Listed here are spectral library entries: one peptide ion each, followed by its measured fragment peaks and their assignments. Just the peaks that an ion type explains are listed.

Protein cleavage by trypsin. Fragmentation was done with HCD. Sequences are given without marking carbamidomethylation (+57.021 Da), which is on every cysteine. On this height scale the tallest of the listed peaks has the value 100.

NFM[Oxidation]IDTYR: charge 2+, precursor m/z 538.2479
120.081 79 immonium F
136.076 83 immonium Y
158.093 9 y1-NH3
175.119 56 y1
234.124 74 a2
245.092 11 b2-NH3
262.119 19 b2
321.157 12 y2-NH3
338.182 12 y2
345.156 13 b3-CH4SO
409.155 16 b3
439.231 67 y3
554.258 74 y4
667.341 100 y5
750.381 82 y6-CH4SO
814.378 38 y6
Match confidence: firm

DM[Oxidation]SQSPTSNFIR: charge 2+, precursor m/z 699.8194
101.072 2 immonium Q
175.119 18 y1
198.087 5 int. SQ-H2O
199.072 13 b2-CH4SO
216.098 7 int. SQ
263.070 35 b2
286.104 8 b3-CH4SO
288.202 4 y2
303.130 6 int. SQS
332.091 10 b3-H2O
350.102 10 b3
417.726 3 y7(2+)
435.271 5 y3
460.150 6 b4-H2O
516.267 2 y9-H2O(2+)
547.181 2 b5-H2O
549.313 4 y4
565.193 6 b5
636.346 8 y5
737.392 7 y6
816.434 4 y7-H2O
817.423 5 y7-NH3
834.446 100 y7
904.460 5 y8-NH3
921.479 75 y8
1032.513 5 y9-NH3
1049.541 14 y9
1118.555 3 y10-H2O
1119.551 5 y10-NH3
1136.569 38 y10
Match confidence: firm

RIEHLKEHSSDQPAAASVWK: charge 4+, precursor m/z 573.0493
101.071 17 immonium Q
110.072 45 immonium H
129.103 64 y1-H2O
147.113 31 y1
159.092 31 immonium W
159.113 18 int. SV-CO
187.108 9 int. SV
240.135 17 int. PAA
268.651 20 b4(2+)
311.171 31 int. PAAA
333.193 63 y2
399.234 19 b3
406.551 18 b10(3+)
415.233 22 y8(2+)
444.893 48 b11(3+)
487.581 32 b12(3+)
508.296 16 a4
519.294 22 y4
522.292 30 b8(2+)
536.294 26 b4
590.330 31 y5
649.379 18 b5
657.829 9 b11-H2O(2+)
661.367 83 y6
666.838 55 b11(2+)
721.858 24 b12-H2O(2+)
722.359 44 b12-NH3(2+)
730.866 100 b12(2+)
732.408 49 y7
829.457 77 y8
Match confidence: firm

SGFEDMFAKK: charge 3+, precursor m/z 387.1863
102.056 3 immonium E
104.053 3 immonium M
117.066 8 a2
120.081 100 immonium F
129.102 48 y1-H2O
130.087 10 y1-NH3
145.061 4 b2
147.113 20 y1
275.208 9 y2
346.245 7 y3
394.144 7 int. DMF
425.709 4 y7-H2O(2+)
493.313 11 y4
624.352 4 y5
739.382 9 y6
850.414 3 y7-H2O
868.424 10 y7
Match confidence: firm

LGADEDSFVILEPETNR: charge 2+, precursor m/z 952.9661
120.081 4 immonium F
171.113 6 b2
175.119 14 y1
245.077 6 int. DE
357.178 11 b4
390.210 6 y3
431.140 5 int. ADED
599.278 7 y5-NH3
601.246 5 b6
616.305 100 y5
745.347 39 y6
835.348 12 b8
858.432 69 y7
971.517 70 y8
1070.585 51 y9
1217.656 24 y10
1304.683 16 y11
1419.708 17 y12
Match confidence: firm

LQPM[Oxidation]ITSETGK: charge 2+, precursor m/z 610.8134
129.103 77 y1-H2O
130.086 7 y1-NH3
147.113 12 y1
225.123 34 b2-NH3
242.150 38 b2
305.182 16 y3
490.243 94 y9(2+)
622.303 14 y6
735.386 31 y7
818.425 10 y8-CH4SO
882.426 10 y8
915.479 100 y9-CH4SO
979.478 69 y9
Match confidence: firm